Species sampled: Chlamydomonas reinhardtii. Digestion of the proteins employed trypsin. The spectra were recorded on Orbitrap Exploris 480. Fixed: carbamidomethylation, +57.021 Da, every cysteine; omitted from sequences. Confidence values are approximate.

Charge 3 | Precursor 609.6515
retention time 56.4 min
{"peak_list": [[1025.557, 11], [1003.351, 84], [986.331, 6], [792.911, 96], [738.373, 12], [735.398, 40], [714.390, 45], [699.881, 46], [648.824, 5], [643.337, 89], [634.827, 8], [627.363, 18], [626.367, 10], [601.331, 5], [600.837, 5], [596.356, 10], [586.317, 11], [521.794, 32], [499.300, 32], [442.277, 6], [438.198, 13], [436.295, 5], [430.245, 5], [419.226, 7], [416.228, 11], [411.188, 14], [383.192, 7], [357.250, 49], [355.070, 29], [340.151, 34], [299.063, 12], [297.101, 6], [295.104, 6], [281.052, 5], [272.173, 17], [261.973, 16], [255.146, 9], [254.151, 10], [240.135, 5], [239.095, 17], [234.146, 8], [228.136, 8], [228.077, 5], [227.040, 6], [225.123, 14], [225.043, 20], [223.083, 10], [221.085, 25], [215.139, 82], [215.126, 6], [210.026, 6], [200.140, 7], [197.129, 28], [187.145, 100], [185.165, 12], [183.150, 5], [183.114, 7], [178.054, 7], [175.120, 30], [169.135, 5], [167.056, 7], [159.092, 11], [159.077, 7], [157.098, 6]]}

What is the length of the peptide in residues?
Residues: 16.

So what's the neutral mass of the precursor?
1825.933 Da, the result of (m/z minus 1.00728) times 3.

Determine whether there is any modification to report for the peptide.
Negative.

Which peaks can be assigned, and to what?
175.120 (y1 +R); 416.228 (y4 +PSG); 626.367 (y6 +PI); 521.794 (y9++ +PYR); 586.317 (y10++ +E); 643.337 (y11++ +N); 699.881 (y12++ +I); 735.398 (y13++ +A); 792.911 (y14++ +D); 1025.557 (y9-NH3); 634.827 (y11-NH3++); 225.123 (b2-H2O); 340.151 (b3-H2O); 411.188 (b4-H2O); 215.139 (a2); 200.140 (int IN-CO); 228.136 (int IN); 627.363 (int PYRPI)

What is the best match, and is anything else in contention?
EIDAINEPYRPIPSGR (confidence 99%)